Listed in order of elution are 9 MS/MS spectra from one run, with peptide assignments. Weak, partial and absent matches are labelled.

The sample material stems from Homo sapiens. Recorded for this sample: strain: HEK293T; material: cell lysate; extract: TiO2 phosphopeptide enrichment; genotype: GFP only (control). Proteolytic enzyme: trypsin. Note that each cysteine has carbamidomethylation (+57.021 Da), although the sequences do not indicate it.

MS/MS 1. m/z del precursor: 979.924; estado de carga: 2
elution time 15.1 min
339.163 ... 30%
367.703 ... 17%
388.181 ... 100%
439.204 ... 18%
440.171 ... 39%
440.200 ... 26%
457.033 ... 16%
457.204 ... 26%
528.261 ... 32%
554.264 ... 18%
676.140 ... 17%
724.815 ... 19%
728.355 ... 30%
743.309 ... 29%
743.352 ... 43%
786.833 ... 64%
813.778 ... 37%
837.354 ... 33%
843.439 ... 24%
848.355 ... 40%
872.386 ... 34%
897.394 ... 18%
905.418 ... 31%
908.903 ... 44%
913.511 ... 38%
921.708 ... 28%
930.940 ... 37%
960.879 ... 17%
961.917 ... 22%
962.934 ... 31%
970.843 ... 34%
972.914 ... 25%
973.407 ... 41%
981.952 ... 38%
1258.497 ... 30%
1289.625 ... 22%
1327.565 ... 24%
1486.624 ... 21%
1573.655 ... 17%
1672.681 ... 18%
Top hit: TNATSPGVNSSTS(ph)PQSTDK
Assignment confidence: 0.35
Other contenders: TNATSPGVNSS(ph)TSPQSTDK 0.05; TNATSPGVNSST(ph)SPQSTDK 0.05; TNATSPGVNSSTSPQS(ph)TDK 0.05
Same sequence; the site is what is uncertain.
Explained peaks (best match): 388.181 -> b4; 930.940 -> p-H3PO4^2; 872.386 -> y17^2; 728.355 -> b8; 457.204 -> b5-H2O; 554.264 -> b6-H2O; 1672.681 -> y16

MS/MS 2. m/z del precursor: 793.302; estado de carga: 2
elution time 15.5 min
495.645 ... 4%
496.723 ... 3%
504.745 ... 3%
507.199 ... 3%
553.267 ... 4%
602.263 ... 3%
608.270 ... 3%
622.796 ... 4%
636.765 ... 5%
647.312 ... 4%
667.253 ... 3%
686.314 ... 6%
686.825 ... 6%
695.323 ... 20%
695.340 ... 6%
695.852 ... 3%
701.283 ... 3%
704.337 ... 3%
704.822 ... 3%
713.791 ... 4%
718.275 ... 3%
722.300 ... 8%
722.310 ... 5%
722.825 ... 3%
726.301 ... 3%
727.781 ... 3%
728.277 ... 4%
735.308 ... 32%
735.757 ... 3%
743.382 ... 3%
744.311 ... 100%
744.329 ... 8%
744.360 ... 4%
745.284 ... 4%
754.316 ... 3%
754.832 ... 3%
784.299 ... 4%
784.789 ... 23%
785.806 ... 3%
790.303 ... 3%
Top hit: NTS(ph)RQES(ph)FEAEK
Assignment confidence: 0.85
Other contenders: NT(ph)SRQES(ph)FEAEK 0.05
Same sequence; the site is what is uncertain.
Explained peaks (best match): 744.311 -> p-H3PO4^2; 784.789 -> p-NH3^2; 636.765 -> y10-H3PO4^2; 784.299 -> p-H2O^2; 553.267 -> y9-H3PO4^2; 602.263 -> y9^2; 790.303 -> y6; 667.253 -> b5

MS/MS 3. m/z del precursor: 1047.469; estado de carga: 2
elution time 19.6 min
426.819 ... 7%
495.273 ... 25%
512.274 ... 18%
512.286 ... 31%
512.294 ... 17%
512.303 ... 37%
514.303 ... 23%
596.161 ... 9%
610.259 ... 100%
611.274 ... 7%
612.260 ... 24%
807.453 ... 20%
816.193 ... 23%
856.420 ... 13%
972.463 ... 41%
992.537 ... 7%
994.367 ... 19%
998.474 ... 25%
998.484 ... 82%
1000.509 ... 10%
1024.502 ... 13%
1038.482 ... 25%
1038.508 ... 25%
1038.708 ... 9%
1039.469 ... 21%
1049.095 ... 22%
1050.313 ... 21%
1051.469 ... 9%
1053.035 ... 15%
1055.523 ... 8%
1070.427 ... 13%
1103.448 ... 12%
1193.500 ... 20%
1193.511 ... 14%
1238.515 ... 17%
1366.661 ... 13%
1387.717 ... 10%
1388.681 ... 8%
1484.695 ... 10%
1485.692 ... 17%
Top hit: AKTQT(ph)PPVS(ph)PAPQPTEER
Assignment confidence: 0.45
Other contenders: AKT(ph)QTPPVS(ph)PAPQPTEER 0.15
Same sequence; the site is what is uncertain.
Explained peaks (best match): 610.259 -> b5; 998.484 -> p-H3PO4^2; 972.463 -> b9-H3PO4; 512.286 -> b5-H3PO4; 1485.692 -> y13 iso1; 1238.515 -> b11; 1024.502 -> y9; 1070.427 -> b9; 856.420 -> y7; 1484.695 -> y13

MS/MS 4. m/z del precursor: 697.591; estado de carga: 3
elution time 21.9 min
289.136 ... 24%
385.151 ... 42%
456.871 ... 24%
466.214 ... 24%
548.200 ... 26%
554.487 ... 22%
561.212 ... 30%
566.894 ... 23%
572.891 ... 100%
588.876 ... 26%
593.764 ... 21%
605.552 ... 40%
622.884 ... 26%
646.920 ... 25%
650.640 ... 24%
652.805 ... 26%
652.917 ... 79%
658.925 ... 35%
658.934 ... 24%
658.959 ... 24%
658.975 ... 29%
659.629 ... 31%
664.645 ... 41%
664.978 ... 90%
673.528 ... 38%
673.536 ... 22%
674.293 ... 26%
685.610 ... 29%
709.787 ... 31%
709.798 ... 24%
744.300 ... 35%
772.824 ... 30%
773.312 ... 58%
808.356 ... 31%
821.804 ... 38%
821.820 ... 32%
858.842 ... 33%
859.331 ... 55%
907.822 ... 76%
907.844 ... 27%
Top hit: EFGDGS(ph)DENEM(ox)EEHELK
Assignment confidence: 0.90
Explained peaks: 907.822 -> y15^2; 605.552 -> y15^3; 821.804 -> y13^2; 744.300 -> y12-H3PO4^2; 858.842 -> y15-H3PO4^2; 709.787 -> y11^2; 772.824 -> y13-H3PO4^2; 466.214 -> y7^2

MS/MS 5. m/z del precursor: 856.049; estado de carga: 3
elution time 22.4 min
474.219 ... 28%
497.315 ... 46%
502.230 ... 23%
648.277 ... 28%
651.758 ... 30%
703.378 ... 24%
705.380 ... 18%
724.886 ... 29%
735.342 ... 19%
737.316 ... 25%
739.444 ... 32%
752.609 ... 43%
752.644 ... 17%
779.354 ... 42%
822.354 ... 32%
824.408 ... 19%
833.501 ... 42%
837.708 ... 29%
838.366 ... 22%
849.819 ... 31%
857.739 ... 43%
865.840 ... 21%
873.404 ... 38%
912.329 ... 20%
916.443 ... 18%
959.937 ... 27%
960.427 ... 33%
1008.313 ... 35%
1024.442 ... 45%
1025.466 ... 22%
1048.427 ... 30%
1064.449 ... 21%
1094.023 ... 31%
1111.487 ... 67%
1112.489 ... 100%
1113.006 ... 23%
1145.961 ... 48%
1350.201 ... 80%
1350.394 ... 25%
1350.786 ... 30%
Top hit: GSSLSSESSPVSSPATNHSS(ph)PASTPK
Assignment confidence: 0.35
Other contenders: GSSLSSESSPVSSPATNHS(ph)SPASTPK 0.10
Same sequence; the site is what is uncertain.
Explained peaks (best match): 1111.487 -> b23^2; 1024.442 -> y20^2; 822.354 -> b9; 648.277 -> b7; 959.937 -> y19^2; 1113.006 -> b24-H3PO4^2

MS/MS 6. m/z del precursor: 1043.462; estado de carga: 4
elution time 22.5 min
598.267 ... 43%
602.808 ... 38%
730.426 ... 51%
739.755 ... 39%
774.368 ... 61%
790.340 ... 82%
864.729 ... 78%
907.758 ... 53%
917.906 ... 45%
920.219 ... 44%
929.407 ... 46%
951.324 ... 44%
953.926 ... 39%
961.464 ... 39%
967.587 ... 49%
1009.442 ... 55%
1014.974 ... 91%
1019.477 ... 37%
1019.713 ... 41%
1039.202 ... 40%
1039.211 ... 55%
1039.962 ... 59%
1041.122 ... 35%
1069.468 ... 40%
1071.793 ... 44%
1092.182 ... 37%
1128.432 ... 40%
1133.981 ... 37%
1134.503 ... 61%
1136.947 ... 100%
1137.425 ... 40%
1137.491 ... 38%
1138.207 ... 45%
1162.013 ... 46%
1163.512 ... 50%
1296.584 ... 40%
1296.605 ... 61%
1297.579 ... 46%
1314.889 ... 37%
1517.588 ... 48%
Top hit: unknown

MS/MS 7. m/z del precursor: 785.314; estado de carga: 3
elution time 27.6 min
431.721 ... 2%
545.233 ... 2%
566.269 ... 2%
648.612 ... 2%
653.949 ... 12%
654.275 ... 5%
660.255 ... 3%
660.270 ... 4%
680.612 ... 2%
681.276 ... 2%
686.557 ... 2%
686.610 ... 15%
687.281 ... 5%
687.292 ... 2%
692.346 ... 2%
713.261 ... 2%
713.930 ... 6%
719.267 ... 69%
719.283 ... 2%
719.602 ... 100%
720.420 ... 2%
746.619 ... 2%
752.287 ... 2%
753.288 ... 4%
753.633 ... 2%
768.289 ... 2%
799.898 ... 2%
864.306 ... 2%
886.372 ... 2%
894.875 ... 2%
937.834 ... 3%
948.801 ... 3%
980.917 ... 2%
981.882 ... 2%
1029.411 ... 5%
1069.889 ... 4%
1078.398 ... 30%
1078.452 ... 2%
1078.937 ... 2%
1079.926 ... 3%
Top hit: VVPGQFDDADS(ph)SDS(ph)ENRDLK
Assignment confidence: 0.25
Other contenders: VVPGQFDDADSS(ph)DS(ph)ENRDLK 0.20; VVPGQFDDADS(ph)S(ph)DSENRDLK 0.15
Same sequence; the site is what is uncertain.
Explained peaks (best match): 719.602 -> y18^3 iso1; 719.267 -> y18^3; 1078.398 -> y18^2; 1029.411 -> y18-H3PO4^2; 1069.889 -> y18-NH3^2; 1078.937 -> y19-H3PO4^2; 752.287 -> y19^3; 713.261 -> y11^2

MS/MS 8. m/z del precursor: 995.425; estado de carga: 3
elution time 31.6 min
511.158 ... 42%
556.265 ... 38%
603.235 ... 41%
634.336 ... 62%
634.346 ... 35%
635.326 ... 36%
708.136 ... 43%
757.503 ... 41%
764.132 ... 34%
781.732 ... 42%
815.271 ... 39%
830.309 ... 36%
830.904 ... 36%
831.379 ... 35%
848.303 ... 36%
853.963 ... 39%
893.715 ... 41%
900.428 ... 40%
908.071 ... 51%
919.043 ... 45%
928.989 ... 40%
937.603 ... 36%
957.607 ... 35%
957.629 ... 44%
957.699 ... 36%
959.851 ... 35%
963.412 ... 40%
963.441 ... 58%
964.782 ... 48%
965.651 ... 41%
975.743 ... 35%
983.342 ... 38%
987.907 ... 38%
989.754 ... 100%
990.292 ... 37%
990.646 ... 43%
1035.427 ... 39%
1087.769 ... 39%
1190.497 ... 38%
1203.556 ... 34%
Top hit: WEETRT(ph)PES(ph)QPDTPPGTPLVSQDEK
Assignment confidence: 0.10
Other contenders: WEETRTPES(ph)QPDT(ph)PPGTPLVSQDEK 0.05; WEETRTPESQPDT(ph)PPGT(ph)PLVSQDEK 0.05; WEETRT(ph)PESQPDT(ph)PPGTPLVSQDEK 0.05
Same sequence; the site is what is uncertain.
Explained peaks (best match): 989.754 -> p-NH3^3; 634.336 -> y12^2

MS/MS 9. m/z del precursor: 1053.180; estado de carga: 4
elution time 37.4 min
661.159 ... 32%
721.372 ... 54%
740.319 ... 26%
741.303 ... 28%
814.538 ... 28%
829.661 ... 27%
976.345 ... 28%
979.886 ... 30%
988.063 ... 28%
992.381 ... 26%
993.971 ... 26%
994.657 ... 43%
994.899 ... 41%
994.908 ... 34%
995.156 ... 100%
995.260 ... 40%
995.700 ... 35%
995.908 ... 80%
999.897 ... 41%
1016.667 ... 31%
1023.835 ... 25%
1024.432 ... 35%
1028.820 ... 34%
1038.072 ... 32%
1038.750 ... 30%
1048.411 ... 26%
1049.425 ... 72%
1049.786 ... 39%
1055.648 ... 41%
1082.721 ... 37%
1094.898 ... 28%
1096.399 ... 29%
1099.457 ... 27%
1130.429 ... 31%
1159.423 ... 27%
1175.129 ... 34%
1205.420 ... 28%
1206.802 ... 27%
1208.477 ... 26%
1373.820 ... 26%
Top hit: FSPFLQTAEDNTQDEVAGAPADHHGPS(ph)DEEQGS(ph)PPEDK
Assignment confidence: 0.40
Other contenders: FS(ph)PFLQTAEDNTQDEVAGAPADHHGPSDEEQGS(ph)PPEDK 0.15
Same sequence; the site is what is uncertain.
Explained peaks (best match): 995.156 -> y36^4 iso2; 994.657 -> y36^4; 994.908 -> y36^4 iso1; 1130.429 -> y20^2; 1094.898 -> y19^2; 829.661 -> y23^3; 1206.802 -> y33^3; 1048.411 -> y9-H2O